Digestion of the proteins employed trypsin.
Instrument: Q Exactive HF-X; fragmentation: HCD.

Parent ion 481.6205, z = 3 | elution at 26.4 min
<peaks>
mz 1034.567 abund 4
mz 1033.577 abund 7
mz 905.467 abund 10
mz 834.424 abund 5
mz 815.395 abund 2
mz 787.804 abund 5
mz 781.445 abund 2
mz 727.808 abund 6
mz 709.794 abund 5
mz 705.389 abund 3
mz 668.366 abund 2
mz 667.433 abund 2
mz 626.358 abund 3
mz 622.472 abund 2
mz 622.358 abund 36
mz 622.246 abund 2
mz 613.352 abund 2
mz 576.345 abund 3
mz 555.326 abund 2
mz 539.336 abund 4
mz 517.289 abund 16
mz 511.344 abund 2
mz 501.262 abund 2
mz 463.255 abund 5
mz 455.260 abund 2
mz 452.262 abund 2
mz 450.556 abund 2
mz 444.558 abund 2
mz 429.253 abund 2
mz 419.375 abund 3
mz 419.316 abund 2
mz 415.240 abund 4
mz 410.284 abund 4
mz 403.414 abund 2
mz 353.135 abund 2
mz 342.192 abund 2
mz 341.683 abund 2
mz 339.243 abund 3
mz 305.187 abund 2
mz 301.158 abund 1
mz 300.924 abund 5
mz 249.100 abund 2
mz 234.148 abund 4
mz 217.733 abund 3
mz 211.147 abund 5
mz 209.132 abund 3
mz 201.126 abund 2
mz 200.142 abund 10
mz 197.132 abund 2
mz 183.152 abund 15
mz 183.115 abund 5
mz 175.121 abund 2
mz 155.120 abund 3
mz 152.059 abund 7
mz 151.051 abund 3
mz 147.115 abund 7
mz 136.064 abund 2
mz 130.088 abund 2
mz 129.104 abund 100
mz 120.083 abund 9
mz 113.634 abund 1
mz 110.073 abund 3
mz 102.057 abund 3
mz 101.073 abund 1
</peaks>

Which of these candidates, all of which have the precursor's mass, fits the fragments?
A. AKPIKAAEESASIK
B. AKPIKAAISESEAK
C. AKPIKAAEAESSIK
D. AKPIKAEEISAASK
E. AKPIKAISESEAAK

Option D.

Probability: 99%
Peak assignments:
129.104: y(1)-H2O
622.358: y(12)^2+
517.289: y(10)^2+
905.467: y(9)
200.142: b(2)
1033.577: y(10)
147.115: y(1)
463.255: y(5)
183.115: b(2)-NH3
834.424: y(8)
415.240: y(12)^3+
234.148: y(2)
410.284: b(4)
705.389: y(7)
339.243: int(KPI)
576.345: y(6)
102.057: imm. E
130.088: y(1)-NH3
613.352: y(12)-H2O^2+
305.187: y(3)
197.132: b(4)-NH3^2+